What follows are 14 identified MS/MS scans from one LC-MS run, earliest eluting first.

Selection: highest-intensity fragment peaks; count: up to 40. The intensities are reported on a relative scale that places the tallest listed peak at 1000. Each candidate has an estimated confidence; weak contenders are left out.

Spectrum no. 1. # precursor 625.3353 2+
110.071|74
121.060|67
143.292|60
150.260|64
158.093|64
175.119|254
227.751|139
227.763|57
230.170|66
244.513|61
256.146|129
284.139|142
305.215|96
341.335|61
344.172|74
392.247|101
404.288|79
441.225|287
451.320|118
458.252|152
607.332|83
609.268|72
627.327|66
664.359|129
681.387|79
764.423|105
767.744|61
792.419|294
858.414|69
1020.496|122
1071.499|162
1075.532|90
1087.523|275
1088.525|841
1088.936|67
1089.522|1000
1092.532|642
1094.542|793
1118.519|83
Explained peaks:
* 158.093 = y1-NH3
* 175.119 = y1
* 305.215 = tag ion
* 344.172 = y2-NH3
* 392.247 = b1
* 441.225 = y3-NH3
* 458.252 = y3
* 607.332 = b3
* 664.359 = b4
* 764.423 = a5
* 792.419 = b5
Shortlist: {"[TMTpro]-SSQGQPWR": "confident, 98%"}
Molecular formula: C48[13C]7H85N15[15N]2O16

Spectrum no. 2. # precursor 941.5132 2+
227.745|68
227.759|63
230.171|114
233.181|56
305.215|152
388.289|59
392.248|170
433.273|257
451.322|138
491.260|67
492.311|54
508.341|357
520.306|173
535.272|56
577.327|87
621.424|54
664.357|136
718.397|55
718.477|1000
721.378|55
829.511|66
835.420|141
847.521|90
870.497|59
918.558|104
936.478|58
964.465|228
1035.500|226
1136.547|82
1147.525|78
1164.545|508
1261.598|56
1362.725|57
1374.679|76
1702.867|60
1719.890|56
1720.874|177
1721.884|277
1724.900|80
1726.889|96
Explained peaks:
* 305.215 = tag ion
* 392.248 = b1
* 451.322 = y1
* 492.311 = a2
* 508.341 = y2
* 520.306 = b2
* 577.327 = b3
* 621.424 = y3
* 664.357 = b4
* 718.477 = y4
* 721.378 = b5
* 829.511 = y5-H2O
* 835.420 = b6
* 847.521 = y5
* 918.558 = y6
* 964.465 = b7
* 1035.500 = b8
* 1136.547 = a9
* 1147.525 = b9-NH3
* 1164.545 = b9
* 1261.598 = b10
* 1362.725 = y11
* 1374.679 = b11
Shortlist: {"[TMTpro]-SQGSGNEAEPLGK[TMTpro]": "confident, 99%"}
Molecular formula: C67[13C]14H134N18[15N]4O28

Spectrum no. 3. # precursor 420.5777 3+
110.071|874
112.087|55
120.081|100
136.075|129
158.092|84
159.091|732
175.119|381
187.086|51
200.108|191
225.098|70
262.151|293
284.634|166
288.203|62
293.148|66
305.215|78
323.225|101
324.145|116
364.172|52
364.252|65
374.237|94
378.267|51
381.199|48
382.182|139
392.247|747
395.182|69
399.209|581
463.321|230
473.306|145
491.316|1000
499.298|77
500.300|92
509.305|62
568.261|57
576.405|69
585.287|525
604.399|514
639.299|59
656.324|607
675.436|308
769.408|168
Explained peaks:
* 110.071 = imm(H)
* 112.087 = imm(R-NH3)
* 158.092 = y1-NH3
* 159.091 = imm(W)
* 175.119 = y1
* 200.108 = y3(2+)
* 225.098 = int HS
* 262.151 = y2
* 284.634 = y4-NH3(2+)
* 293.148 = y4(2+)
* 305.215 = tag ion
* 324.145 = int WH
* 364.252 = a1
* 381.199 = y3-H2O
* 382.182 = y3-NH3
* 392.247 = b1
* 395.182 = int AWH
* 399.209 = y3
* 463.321 = a2
* 473.306 = b2-H2O
* 491.316 = b2
* 568.261 = y4-NH3
* 576.405 = a3
* 585.287 = y4
* 604.399 = b3
* 639.299 = y5-NH3
* 656.324 = y5
* 675.436 = b4
* 769.408 = y6
Shortlist: {"[TMTpro]-SVLAWHSR": "confident, 99%"}
Molecular formula: C51[13C]7H91N15[15N]2O14

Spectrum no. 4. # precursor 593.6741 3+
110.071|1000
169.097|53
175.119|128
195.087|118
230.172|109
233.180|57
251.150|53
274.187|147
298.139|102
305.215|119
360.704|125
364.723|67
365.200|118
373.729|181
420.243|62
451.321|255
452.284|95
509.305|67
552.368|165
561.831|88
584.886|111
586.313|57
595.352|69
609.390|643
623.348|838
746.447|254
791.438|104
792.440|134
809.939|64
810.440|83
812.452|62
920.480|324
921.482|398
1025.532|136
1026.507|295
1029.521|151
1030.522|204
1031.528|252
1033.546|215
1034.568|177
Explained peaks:
* 110.071 = imm(H)
* 169.097 = int PA
* 195.087 = int HG
* 251.150 = int LH
* 298.139 = int PAE
* 305.215 = tag ion
* 364.723 = y4-H2O(2+)
* 373.729 = y4(2+)
* 451.321 = y1
* 452.284 = b1
* 509.305 = b2
* 552.368 = y2
* 595.352 = a3
* 609.390 = y3
* 623.348 = b3
* 746.447 = y4
* 791.438 = b5
* 920.480 = b6
Shortlist: {"[TMTpro]-FGNPAELHGTK[TMTpro]": "confident, 99%"}
Molecular formula: C68[13C]14H129N17[15N]4O22

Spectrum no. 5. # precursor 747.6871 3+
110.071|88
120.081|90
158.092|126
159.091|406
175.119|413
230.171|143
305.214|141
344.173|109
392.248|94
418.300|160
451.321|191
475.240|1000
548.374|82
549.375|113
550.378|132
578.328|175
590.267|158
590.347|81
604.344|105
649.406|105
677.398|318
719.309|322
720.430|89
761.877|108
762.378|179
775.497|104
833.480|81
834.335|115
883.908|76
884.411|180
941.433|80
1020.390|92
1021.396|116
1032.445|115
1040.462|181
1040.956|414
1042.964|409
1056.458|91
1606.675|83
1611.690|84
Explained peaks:
* 120.081 = imm(F)
* 158.092 = y1-NH3
* 159.091 = imm(W)
* 175.119 = y1
* 305.214 = tag ion
* 344.173 = y2-NH3
* 418.300 = b1
* 475.240 = y4
* 590.267 = y5
* 719.309 = y6
* 761.877 = b10(2+)
* 762.378 = b10(2+) iso1
* 833.480 = b4-NH3
* 834.335 = y7
* 883.908 = b12(2+)
* 1020.390 = y9
* 1021.396 = y9 iso1
Shortlist: {"[TMTpro]-IFREEQNGEDEDGGWR": "probable, 90%"}
Molecular formula: C89[13C]7H142N26[15N]2O34

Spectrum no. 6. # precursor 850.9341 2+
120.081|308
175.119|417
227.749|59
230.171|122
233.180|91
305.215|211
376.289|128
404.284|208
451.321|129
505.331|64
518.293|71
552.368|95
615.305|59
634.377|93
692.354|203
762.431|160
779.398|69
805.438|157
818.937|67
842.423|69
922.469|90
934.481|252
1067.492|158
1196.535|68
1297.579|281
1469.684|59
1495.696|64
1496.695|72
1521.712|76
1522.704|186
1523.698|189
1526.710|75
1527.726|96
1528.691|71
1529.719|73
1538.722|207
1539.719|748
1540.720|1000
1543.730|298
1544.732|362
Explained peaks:
* 120.081 = imm(F)
* 175.119 = y1
* 305.215 = tag ion
* 376.289 = a1
* 404.284 = b1
* 505.331 = b2
* 518.293 = y4
* 615.305 = y5-NH3
* 634.377 = b3
* 762.431 = b4
* 779.398 = y6
* 842.423 = prec-NH3(2+)
* 922.469 = b5
* 1067.492 = y8
* 1196.535 = y9
* 1297.579 = y10
Shortlist: {"[TMTpro]-VTEQC[Carbamidomethyl]FNTLER": "confident, 99%"}
Molecular formula: C66[13C]7H118N18[15N]2O24S

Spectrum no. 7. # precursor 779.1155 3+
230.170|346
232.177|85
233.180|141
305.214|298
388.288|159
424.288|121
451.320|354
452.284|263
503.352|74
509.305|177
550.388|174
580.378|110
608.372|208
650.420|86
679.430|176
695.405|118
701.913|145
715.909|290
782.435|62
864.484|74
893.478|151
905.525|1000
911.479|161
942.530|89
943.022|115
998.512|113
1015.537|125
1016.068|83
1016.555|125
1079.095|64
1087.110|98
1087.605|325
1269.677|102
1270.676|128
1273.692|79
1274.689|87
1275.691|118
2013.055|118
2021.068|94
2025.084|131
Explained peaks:
* 305.214 = tag ion
* 424.288 = a1
* 451.320 = y1
* 452.284 = b1
* 509.305 = b2
* 550.388 = y2
* 580.378 = a3
* 608.372 = b3
* 679.430 = y3
* 695.405 = b4
* 715.909 = b8(2+)
* 782.435 = b5
* 864.484 = y10(2+)
* 893.478 = b11(2+)
* 905.525 = y5
* 911.479 = b6
* 942.530 = y12(2+)
* 998.512 = b7
Shortlist: {"[TMTpro]-FGVSSESK[TMTpro]PEEVK[TMTpro]": "confident, 99%"}
Molecular formula: C86[13C]21H174N18[15N]6O32

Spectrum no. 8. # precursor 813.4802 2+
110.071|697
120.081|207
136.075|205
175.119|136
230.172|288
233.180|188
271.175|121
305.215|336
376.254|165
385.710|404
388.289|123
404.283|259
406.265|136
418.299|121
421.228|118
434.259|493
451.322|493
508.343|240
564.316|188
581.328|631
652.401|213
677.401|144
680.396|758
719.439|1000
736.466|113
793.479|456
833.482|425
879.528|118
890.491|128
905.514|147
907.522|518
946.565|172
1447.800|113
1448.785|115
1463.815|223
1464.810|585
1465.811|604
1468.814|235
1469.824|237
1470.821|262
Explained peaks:
* 305.215 = tag ion
* 376.254 = b1
* 451.322 = y1
* 564.316 = b3
* 677.401 = b4
* 905.514 = b6
Shortlist: {"[TMTpro]-AGMIIDNGVK[TMTpro]": "probable, 90%"}
Molecular formula: C59[13C]14H126N14[15N]4O20S

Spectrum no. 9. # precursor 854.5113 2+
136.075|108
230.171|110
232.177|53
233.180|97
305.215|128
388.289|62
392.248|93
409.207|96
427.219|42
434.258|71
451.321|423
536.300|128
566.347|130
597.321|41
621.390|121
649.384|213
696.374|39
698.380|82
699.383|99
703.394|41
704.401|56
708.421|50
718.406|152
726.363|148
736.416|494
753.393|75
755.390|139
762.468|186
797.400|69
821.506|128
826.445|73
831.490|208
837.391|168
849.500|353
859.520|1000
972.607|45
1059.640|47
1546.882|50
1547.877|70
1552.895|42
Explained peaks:
* 305.215 = tag ion
* 392.248 = b1
* 409.207 = int PPVD
* 451.321 = y1
* 536.300 = b3
* 566.347 = y2
* 621.390 = a4
* 649.384 = b4
* 708.421 = a5
* 718.406 = b5-H2O
* 736.416 = b5
* 762.468 = y4
* 821.506 = a6
* 831.490 = b6-H2O
* 849.500 = b6
* 859.520 = y5
* 972.607 = y6
* 1059.640 = y7
Shortlist: {"[TMTpro]-SSGISLPPVDK[TMTpro]": "confident, 99%"}
Molecular formula: C64[13C]14H132N14[15N]4O23

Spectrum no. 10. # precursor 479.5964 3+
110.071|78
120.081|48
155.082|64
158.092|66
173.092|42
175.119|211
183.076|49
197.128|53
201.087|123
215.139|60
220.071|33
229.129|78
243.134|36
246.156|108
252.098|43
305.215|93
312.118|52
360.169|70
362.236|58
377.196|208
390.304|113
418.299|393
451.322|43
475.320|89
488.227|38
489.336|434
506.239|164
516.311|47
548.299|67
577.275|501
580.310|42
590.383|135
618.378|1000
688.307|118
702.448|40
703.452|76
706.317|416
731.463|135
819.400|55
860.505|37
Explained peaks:
* 158.092 = y1-NH3
* 173.092 = int AE-CO
* 175.119 = y1
* 183.076 = int AE-H2O
* 201.087 = int AE
* 215.139 = int EI-CO
* 229.129 = y2-NH3
* 243.134 = int EI
* 246.156 = y2
* 305.215 = tag ion
* 360.169 = y3-NH3
* 377.196 = y3
* 390.304 = a1
* 418.299 = b1
* 488.227 = y4-H2O
* 489.336 = b2
* 506.239 = y4
* 577.275 = y5
* 590.383 = a3
* 618.378 = b3
* 688.307 = y6-H2O
* 706.317 = y6
* 731.463 = b4
* 819.400 = y7
* 860.505 = b5
Shortlist: {"[TMTpro]-IAEIEAEMAR": "confident, 99%"}
Molecular formula: C55[13C]7H106N14[15N]2O20S

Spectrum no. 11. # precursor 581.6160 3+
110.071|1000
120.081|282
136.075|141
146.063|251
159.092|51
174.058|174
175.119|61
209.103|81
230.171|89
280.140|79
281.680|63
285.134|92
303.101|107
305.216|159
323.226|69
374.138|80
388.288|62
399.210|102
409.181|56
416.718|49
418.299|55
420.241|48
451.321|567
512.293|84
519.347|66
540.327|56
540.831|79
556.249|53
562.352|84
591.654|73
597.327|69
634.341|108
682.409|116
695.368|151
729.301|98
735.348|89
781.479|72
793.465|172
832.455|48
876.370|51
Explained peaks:
* 110.071 = imm(H)
* 120.081 = imm(F)
* 146.063 = a1
* 174.058 = b1
* 209.103 = int AH
* 280.140 = int AAH
* 281.680 = y2-H2O(2+)
* 285.134 = int HF
* 303.101 = b2
* 305.216 = tag ion
* 374.138 = b3
* 409.181 = int EAAH
* 451.321 = y1
* 562.352 = y2-H2O
* 729.301 = b6
* 876.370 = b7
Shortlist: {"[Acetyl]-MEAAHFFEGTEK[TMTpro]": "confident, 99%"}
Molecular formula: C72[13C]7H116N16[15N]2O24S

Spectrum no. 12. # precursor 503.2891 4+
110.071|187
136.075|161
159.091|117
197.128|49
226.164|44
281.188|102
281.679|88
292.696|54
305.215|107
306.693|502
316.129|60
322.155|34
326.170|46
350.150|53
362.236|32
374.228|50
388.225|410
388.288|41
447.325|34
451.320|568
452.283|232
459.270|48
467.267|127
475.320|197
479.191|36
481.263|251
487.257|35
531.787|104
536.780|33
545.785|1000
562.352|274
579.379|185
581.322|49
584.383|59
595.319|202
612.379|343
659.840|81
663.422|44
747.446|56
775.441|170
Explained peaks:
* 110.071 = imm(H)
* 136.075 = imm(Y)
* 159.091 = imm(W)
* 226.164 = y1(2+)
* 281.679 = y2-NH3(2+)
* 305.215 = tag ion
* 306.693 = b3(2+)
* 316.129 = int WE
* 322.155 = int YW-CO
* 350.150 = int YW
* 362.236 = b1
* 388.225 = b4(2+)
* 447.325 = a2
* 451.320 = y1
* 475.320 = b2
* 479.191 = int YWE
* 481.263 = b5(2+)
* 536.780 = b6-H2O(2+)
* 545.785 = b6(2+)
* 562.352 = y2-NH3
* 579.379 = y2
* 584.383 = a3
* 595.319 = b7(2+)
* 612.379 = b3
* 659.840 = b8(2+)
* 747.446 = a4
* 775.441 = b4
Shortlist: {"[TMTpro]-GIHYWEVELQK[TMTpro]": "confident, 99%"}
Molecular formula: C82[13C]14H146N18[15N]4O24

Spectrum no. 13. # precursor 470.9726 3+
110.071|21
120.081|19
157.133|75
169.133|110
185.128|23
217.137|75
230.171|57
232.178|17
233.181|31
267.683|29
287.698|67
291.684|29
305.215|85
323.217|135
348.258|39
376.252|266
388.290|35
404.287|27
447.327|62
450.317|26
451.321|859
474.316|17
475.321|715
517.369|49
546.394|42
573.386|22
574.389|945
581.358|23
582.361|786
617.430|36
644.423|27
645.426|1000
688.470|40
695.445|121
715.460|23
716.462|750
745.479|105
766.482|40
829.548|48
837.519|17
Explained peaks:
* 157.133 = int AL-CO
* 185.128 = int AL
* 291.684 = y2(2+)
* 305.215 = tag ion
* 348.258 = a1
* 376.252 = b1
* 447.327 = a2
* 451.321 = y1
* 475.321 = b2
* 546.394 = a3
* 574.389 = b3
* 582.361 = y2
* 617.430 = a4
* 645.426 = b4
* 688.470 = a5
* 695.445 = y3
* 716.462 = b5
* 766.482 = y4
* 829.548 = b6
* 837.519 = y5
Shortlist: {"[TMTpro]-AVVAALMK[TMTpro]": "confident, 99%"}
Molecular formula: C52[13C]14H117N11[15N]4O15S

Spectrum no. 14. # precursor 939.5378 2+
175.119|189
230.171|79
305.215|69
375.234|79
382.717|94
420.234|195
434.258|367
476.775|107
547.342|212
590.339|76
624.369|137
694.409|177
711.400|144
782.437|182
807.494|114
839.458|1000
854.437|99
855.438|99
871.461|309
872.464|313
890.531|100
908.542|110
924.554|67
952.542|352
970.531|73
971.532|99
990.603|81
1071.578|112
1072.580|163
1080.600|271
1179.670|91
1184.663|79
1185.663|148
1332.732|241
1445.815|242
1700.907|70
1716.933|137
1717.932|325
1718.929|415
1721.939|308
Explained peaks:
* 175.119 = y1
* 305.215 = tag ion
* 375.234 = y3
* 434.258 = b1
* 547.342 = b2
* 694.409 = b3
* 807.494 = b4
* 854.437 = y9-NH3
* 855.438 = y9-NH3 iso1
* 871.461 = y9
* 872.464 = y9 iso1
* 890.531 = b5-H2O
* 908.542 = b5
* 970.531 = y10
* 1071.578 = y11
* 1184.663 = y12
Shortlist: {"[TMTpro]-EIFLTVPVGGGESLR": "confident, 99%"}
Molecular formula: C79[13C]7H141N19[15N]2O25

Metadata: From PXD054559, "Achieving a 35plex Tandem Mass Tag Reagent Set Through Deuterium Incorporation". Taxon: Homo sapiens. Sample details: material: cells. Digestion: trypsin. Fragmentation used: HCD.